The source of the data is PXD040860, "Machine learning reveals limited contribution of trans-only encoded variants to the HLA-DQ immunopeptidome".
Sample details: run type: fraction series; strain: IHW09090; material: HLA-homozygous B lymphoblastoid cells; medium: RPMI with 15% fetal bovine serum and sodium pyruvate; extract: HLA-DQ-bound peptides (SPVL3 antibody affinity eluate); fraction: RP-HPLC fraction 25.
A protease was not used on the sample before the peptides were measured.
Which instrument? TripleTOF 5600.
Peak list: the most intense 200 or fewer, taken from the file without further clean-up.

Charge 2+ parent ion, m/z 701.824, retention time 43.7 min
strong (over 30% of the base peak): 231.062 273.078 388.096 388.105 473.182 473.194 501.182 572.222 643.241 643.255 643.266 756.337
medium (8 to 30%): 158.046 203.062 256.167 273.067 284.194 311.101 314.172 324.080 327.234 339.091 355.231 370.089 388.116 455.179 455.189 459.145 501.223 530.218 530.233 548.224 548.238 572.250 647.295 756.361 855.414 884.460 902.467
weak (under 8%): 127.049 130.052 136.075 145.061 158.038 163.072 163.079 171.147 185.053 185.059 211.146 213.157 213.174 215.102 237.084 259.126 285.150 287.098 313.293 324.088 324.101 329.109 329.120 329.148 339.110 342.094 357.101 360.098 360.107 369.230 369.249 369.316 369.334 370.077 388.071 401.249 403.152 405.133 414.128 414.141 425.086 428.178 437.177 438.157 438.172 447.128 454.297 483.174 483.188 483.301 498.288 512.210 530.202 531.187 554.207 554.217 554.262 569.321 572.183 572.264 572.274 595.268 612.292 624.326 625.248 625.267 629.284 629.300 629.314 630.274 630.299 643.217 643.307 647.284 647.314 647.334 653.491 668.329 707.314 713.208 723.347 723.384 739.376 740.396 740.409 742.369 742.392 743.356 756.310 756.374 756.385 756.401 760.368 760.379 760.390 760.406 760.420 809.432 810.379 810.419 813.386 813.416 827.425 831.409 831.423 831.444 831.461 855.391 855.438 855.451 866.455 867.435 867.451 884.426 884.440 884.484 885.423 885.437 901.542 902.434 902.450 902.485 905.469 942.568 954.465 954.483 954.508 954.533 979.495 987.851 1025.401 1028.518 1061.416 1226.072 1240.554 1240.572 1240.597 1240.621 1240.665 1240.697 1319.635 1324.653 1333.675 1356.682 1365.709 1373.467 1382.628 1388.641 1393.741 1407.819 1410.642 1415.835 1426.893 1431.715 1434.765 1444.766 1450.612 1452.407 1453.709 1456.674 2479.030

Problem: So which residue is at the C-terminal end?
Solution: G = glycine.

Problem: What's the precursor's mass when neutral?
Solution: Computed: 1401.633 Da. Method: (m/z − 1.00728) × 2.

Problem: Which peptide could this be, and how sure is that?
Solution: (ac)-DDDIAALVVDNGSG 99%

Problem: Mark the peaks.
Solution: 130.052 (a(1)), 145.061 (y(2)-H2O), 158.046 (b(1)), 163.072 (y(2)), 256.167 (int(IAA)), 273.067 (b(2)), 284.194 (int(ALV)), 287.098 (int(DNG)), 314.172 (int(VVD)), 329.148 (int(VDN)), 355.231 (int(AALV)), 360.107 (a(3)), 369.249 (int(IAAL)), 370.089 (b(3)-H2O), 388.096 (b(3)), 473.194 (a(4)), 483.174 (b(4)-H2O), 501.182 (b(4)), 530.218 (y(6)-H2O), 531.187 (y(6)-NH3), 548.238 (y(6)), 554.207 (b(5)-H2O), 572.222 (b(5)), 625.248 (b(6)-H2O), 629.284 (y(7)-H2O), 630.274 (y(7)-NH3), 643.255 (b(6)), 647.295 (y(7)), 742.369 (y(8)-H2O), 743.356 (y(8)-NH3), 756.337 (b(7)), 760.379 (y(8)), 813.416 (y(9)-H2O), 827.425 (a(8)), 831.423 (y(9)), 855.414 (b(8)), 884.440 (y(10)-H2O), 902.450 (y(10)), 954.483 (b(9)), 1240.572 (b(12))